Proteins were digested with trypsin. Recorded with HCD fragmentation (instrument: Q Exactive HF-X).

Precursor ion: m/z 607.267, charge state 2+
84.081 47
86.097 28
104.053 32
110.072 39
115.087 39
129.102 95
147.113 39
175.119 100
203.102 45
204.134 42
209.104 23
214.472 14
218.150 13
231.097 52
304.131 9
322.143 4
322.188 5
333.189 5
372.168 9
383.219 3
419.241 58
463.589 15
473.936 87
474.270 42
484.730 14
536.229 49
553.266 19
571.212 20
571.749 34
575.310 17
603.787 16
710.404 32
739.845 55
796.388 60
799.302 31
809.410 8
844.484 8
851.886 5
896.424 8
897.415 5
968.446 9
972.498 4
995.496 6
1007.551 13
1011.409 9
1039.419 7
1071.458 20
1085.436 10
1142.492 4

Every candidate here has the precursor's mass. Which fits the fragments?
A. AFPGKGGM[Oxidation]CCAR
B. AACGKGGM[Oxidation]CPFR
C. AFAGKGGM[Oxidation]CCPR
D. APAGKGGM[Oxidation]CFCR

Pick B, AACGKGGM[Oxidation]CPFR. Matched b and y ions per candidate: 4 for A, 10 for B, 4 for C and 4 for D.

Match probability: 99%
Peak assignments: 175.119: y1+ | 322.188: y2+ | 419.241: y3+ | 968.446: y9+ | 484.730: y9++ | 1071.458: y10+ | 536.229: y10++ | 1142.492: y11+ | 571.749: y11++ | 1039.419: b11+ | 115.087: a2+ | 84.081: imm(K-NH3) | 104.053: imm(M)